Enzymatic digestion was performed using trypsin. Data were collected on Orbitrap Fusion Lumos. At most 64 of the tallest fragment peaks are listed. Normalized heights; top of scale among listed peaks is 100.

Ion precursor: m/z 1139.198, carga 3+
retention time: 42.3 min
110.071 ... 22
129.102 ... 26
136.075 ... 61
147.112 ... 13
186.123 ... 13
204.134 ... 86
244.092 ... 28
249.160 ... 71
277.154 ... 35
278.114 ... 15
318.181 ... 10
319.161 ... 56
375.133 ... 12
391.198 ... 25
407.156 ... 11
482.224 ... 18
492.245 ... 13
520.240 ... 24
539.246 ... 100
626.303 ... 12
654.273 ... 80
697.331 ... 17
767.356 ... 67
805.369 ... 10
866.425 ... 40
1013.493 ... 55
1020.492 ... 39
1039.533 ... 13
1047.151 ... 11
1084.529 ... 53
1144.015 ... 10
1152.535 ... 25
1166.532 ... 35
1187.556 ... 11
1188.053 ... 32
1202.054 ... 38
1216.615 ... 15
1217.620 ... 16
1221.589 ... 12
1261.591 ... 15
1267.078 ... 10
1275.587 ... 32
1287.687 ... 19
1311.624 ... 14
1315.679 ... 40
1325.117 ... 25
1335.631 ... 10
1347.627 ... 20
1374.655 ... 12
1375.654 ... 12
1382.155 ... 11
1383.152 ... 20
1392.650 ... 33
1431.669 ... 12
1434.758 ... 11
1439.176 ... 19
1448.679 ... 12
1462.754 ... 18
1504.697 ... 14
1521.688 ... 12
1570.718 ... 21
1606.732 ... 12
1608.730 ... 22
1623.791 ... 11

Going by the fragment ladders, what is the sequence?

The precursor at m/z 1139.198 with charge 3+ has a neutral mass of 3414.572 Da.

y series (read from the C-terminus; start 19.018, water plus a proton):
y1 147.112: +128.094 = K
y2 204.134: +57.022 = G
y3 319.161: +115.027 = D
y4 482.224: +163.063 = Y
y5 539.246: +57.022 = G
y6 654.273: +115.027 = D
y7 767.356: +113.083 = L/I
y8 866.425: +99.069 = V
y9 1013.493: +147.068 = F
y10 1084.529: +71.036 = A
y11 1221.589: +137.060 = H
y? 1335.631: +114.042 = a mass that would fit N, or G + G
y? 1392.650: +57.019 = G
y? 1521.688: +129.038 = E
y? 1608.730: +87.042 = S
The whole peptide (MH+) lies 1806.85 above the last y ion, matching a stretch of undetermined residues

b fragments, read from the N-terminus, starting with one proton (1.007):
b2 277.154: +276.147 = a gap consistent with L/I + Y
b3 391.198: +114.044 = N
b4 520.240: +129.042 = E
b? 1020.492: +500.252 = a stretch of undetermined residues
b? 1216.615: +196.123 = a gap consistent with P + V
b? 1315.679: +99.064 = V
b? 1462.754: +147.075 = F

Across the two ladders, b 1462.754 to the complement of y 1608.730: 345.10 = a stretch of undetermined residues

Together the steps give <276.147>NE<500.252><196.123>VF<345.10>SEG<114.042>HAFVLDGYDGK, with each open stretch written as its mass. Mass does not tell L from I, so L stands for either.

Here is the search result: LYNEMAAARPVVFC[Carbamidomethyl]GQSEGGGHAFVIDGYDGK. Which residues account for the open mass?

LY weighs 276.147, for the gap of 276.147.
MAAAR weighs 500.253, for the gap of 500.252.
PV weighs 196.121, for the gap of 196.123.
C[Carbamidomethyl]GQ weighs 345.111, for the gap of 345.10.
GG weighs 114.043, for the gap of 114.042.
Its calculated mass is 3414.576 Da, and the precursor gives 3414.572.

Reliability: 99%
Peak annotations:
m/z 147.11: y1
m/z 204.13: y2
m/z 319.16: y3
m/z 482.22: y4
m/z 539.25: y5
m/z 654.27: y6
m/z 767.36: y7
m/z 866.43: y8
m/z 1013.49: y9
m/z 1084.53: y10
m/z 1221.59: y11
m/z 1335.63: y13
m/z 1392.65: y14
m/z 1521.69: y15
m/z 1608.73: y16
m/z 1347.63: y26++
m/z 1383.15: y27++
m/z 1448.68: y28++
m/z 1047.15: y30+++
m/z 277.15: b2
m/z 391.20: b3
m/z 520.24: b4
m/z 1020.49: b9
m/z 1216.62: b11
m/z 1315.68: b12
m/z 1462.75: b13
m/z 1166.53: b22++
m/z 1202.05: b23++
m/z 1275.59: b24++
m/z 1325.12: b25++
m/z 1439.18: b27++
m/z 1606.73: b30++
m/z 129.10: y1-H2O
m/z 186.12: y2-H2O
m/z 1261.59: y12-NH3
m/z 1267.08: b24-NH3++
m/z 249.16: a2
m/z 492.25: a4
m/z 1287.69: a12
m/z 1434.76: a13
m/z 244.09: int NE
m/z 278.11: int YN
m/z 318.18: int AFV
m/z 375.13: int NEM
m/z 407.16: int YNE
m/z 110.07: immonium H
m/z 136.08: immonium Y
m/z 1217.62: b11 M+1